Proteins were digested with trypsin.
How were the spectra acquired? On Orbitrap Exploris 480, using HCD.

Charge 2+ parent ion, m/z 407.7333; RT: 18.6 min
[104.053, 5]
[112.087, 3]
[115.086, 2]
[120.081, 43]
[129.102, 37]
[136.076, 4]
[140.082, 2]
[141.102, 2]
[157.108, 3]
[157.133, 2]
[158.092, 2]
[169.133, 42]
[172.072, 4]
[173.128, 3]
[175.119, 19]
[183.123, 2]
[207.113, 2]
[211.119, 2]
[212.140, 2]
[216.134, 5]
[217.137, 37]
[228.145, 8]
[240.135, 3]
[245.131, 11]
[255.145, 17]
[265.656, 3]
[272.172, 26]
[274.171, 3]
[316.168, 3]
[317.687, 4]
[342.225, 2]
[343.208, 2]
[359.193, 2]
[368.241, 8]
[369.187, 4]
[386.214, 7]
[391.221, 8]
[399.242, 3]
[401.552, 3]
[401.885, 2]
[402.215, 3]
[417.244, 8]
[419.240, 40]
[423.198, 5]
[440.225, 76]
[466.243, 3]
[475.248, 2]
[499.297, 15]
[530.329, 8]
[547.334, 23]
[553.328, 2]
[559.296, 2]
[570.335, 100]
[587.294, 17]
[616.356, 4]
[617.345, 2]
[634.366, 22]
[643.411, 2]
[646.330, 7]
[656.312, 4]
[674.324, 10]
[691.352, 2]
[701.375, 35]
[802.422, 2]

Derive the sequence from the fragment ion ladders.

The uncharged mass of the precursor at m/z 407.7333 (2+) is 813.452 Da.

y series (read from the C-terminus; start 19.018, water plus a proton):
y1 175.119: +156.101 = R
y2 272.172: +97.053 = P
y3 386.214: +114.042 = N
y4 499.297: +113.083 = L/I
y5 570.335: +71.038 = A
y6 701.375: +131.040 = M
From the last y ion up to MH+: 113.08 = L/I

b series, reading in from the N-terminus, initial value a proton (1.007):
b2 245.131: +244.124 = a mass that would fit F + P, or L/I + M
b3 316.168: +71.037 = A

The peptide LMALNPR is the match, with a theoretical mass of 813.453 Da. The ladders do not distinguish L from I.

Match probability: 99%
What each peak is: 104.053 = immonium M; 112.087 = immonium R-NH3; 157.108 = y(1)-H2O; 158.092 = y(1)-NH3; 175.119 = y(1); 217.137 = a(2); 245.131 = b(2); 255.145 = y(2)-NH3; 272.172 = y(2); 316.168 = b(3); 369.187 = y(3)-NH3; 386.214 = y(3); 499.297 = y(4); 570.335 = y(5); 701.375 = y(6)
Likely interfering peptide: RAPDFSKFPR/3 at m/z 407.56, with 228.145 = b(2); 419.240 = y(3); 440.225 = b(4); 547.334 = y(4); 587.294 = b(5); 634.366 = y(5); 674.324 = b(6); 802.422 = b(7)